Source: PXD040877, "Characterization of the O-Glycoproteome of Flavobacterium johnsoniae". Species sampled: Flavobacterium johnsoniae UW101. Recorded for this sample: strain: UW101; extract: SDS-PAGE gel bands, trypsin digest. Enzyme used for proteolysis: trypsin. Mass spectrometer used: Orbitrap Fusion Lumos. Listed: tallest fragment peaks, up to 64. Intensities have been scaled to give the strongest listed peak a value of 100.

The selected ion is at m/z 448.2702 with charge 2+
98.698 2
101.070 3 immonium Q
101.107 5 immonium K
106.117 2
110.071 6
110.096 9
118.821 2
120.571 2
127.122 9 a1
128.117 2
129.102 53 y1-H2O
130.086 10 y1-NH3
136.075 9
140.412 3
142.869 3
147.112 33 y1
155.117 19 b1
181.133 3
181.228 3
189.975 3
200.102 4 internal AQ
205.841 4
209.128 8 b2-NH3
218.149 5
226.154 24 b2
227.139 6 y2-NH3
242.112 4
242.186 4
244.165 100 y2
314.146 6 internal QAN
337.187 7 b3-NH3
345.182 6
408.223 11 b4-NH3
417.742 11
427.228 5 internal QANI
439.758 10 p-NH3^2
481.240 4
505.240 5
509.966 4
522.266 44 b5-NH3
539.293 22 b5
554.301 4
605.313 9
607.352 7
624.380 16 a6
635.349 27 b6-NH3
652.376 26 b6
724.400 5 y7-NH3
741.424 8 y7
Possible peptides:
#1 [+26.0157]-KAQANIPK | good
Modifications: an acetaldehyde adduct on the N-terminus
Theoretical neutral mass: 894.5287 Da
Precursor error: -3.2 ppm
Explained intensity: 80%
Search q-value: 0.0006
Protein match: Aconitase (Fjoh_1951, A5FII7)
Position in protein: 481-488
Organism: Flavobacterium johnsoniae
Measured neutral mass: 894.526 Da
Order not shown by the fragments: Q3-N5